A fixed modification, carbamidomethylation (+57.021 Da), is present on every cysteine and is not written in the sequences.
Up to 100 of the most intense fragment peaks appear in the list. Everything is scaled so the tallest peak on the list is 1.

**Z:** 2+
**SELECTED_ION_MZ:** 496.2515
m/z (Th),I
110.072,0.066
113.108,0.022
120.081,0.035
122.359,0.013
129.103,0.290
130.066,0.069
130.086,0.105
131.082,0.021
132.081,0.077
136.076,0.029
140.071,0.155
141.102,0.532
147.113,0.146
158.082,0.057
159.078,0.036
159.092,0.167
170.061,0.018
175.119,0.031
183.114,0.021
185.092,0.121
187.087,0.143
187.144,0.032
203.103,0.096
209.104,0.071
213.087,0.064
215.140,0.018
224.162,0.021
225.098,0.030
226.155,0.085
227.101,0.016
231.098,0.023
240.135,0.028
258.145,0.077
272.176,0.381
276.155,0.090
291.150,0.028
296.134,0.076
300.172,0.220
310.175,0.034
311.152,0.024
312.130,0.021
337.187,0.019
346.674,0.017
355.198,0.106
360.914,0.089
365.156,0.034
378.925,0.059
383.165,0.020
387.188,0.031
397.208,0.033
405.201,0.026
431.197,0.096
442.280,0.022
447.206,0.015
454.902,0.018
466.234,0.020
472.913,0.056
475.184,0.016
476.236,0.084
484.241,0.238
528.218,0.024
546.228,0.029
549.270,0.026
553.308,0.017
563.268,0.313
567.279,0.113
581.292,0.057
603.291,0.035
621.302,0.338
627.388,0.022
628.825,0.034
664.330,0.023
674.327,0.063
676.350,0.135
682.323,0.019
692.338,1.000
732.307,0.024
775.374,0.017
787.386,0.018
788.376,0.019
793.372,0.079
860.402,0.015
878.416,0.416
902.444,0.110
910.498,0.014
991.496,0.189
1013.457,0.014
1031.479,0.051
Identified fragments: y1 (147.113) | y2 (310.175) | y3 (397.208) | y4 (484.241) | y5 (621.302) | y5^2 (311.152) | y6 (692.338) | y6^2 (346.674) | y7 (878.416) | b2 (300.172) | b6 (682.323) | y1-H2O (129.103) | y1-NH3 (130.086) | y4-H2O (466.234) | y5-H2O (603.291) | y6-H2O (674.327) | y7-H2O (860.402) | y7-NH3^2 (431.197) | b6-H2O (664.330) | a2 (272.176) | parent (991.496) | int. AH (209.104) | int. HS (225.098) | int. AHS (296.134) | int. HSS (312.130) | int. AHSS (383.165) | immonium H (110.072) | immonium Y (136.076) | immonium W (159.092)
Rank 1: LWAHSSYK (0.99)
Modified residues: none; Calculated monoisotopic mass: 990.4923 Da; Mass error: -3.9 ppm; Share of listed intensity explained: 54%; Bonds covered: 7 of 7; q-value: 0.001; Neutral mass: 990.488 Da; Order not shown by the fragments: none

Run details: The sample under study is from Verticillium dahliae JR2. Sample conditions: strain: JR2; material: mycelium; medium: potato dextrose medium; time: 72 h growth; extract: GFP-Trap affinity pull-down. For digestion, trypsin was used. Instrument of acquisition: Q Exactive HF. Fragments with a clear isotope pattern were recalculated as singly charged ions.